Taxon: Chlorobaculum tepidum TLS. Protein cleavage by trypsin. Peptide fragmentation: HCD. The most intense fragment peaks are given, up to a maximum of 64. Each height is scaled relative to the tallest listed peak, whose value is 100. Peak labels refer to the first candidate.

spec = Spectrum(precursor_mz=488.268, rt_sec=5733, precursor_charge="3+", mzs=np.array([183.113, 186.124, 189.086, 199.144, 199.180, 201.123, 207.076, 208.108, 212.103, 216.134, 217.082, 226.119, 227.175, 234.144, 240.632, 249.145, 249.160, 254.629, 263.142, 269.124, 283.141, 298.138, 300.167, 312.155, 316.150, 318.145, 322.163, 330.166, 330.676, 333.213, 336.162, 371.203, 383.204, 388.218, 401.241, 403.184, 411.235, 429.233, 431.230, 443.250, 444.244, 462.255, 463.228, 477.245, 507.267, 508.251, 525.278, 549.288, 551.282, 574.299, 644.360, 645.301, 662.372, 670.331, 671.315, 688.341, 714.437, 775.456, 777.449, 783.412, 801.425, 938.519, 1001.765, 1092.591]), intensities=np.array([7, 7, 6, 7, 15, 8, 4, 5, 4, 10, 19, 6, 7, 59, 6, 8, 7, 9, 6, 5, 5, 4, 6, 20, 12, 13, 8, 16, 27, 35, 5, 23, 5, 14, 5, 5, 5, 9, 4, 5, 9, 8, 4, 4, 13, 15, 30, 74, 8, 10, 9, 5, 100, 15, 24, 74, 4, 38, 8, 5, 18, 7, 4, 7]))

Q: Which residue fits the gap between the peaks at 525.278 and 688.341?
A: The gap amounts to 163.063; the matching residue is tyrosine (Y) at residue mass 163.063.

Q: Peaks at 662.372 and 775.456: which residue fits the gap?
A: Here the gap is 113.084, a match for leucine or isoleucine (L/I) with its residue mass of 113.084.

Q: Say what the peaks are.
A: y2+ at 234.14, y3+ at 333.21, y4+ at 462.26, y5+ at 549.29, y6+ at 662.37, y7+ at 775.46, y8+ at 938.52, y10+ at 1092.59, b4+ at 371.20, b6+ at 525.28, b6++ at 263.14, b7+ at 688.34, b8+ at 801.43, y2-H2O+ at 216.13, y4-H2O+ at 444.24, y6-H2O+ at 644.36, b5-NH3++ at 226.12, b6-H2O+ at 507.27, b6-NH3+ at 508.25, b6-NH3++ at 254.63, b7-H2O+ at 670.33, b7-NH3+ at 671.32, b7-NH3++ at 336.16, b8-H2O+ at 783.41, LS-H2O internal at 183.11, GK internal at 186.12, SE-CO internal at 189.09, IL-CO internal at 199.18, LS internal at 201.12, NP internal at 212.10, SE internal at 217.08, IL internal at 227.18, NPG internal at 269.12, SEV-H2O internal at 298.14, GKN internal at 300.17, LSE-H2O internal at 312.16, SEV internal at 316.15, PGY internal at 318.15, LSE internal at 330.17, SEVS internal at 403.18, LSEV internal at 429.23, PGYI internal at 431.23, ILSE internal at 443.25

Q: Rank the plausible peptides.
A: AGKNPGYILSEVSK 99%

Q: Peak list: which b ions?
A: b4, b6, b7 and b8.